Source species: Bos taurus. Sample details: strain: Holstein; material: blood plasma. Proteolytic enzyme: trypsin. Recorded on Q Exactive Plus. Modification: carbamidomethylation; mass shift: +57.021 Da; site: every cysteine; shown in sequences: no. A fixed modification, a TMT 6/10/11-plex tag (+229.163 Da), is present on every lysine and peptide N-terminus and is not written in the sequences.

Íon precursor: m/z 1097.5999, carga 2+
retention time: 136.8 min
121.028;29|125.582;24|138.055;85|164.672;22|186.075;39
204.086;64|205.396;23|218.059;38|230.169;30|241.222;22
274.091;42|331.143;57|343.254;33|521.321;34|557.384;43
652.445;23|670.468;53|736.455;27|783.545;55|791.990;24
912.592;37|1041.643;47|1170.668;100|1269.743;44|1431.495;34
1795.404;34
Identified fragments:
b1 343.254
b3 557.384
b4 670.468
b5 783.545
b6 912.592
b7 1041.643
b8 1170.668
b9 1269.743
internal CGL 331.143
cleaved tag 230.169
Sequences that fit:
- IITILEEEVQVSVCGLY [0.99]
Molecular formula: C96[13C]4H165N20[15N]O31S | Precursor mass error: +2.1 ppm | Share of listed intensity explained: 47% | Bonds covered: 8 of 16 | Taxon: Bos taurus | Order not fixed by the main ion series: I2-T3, Q10-Y17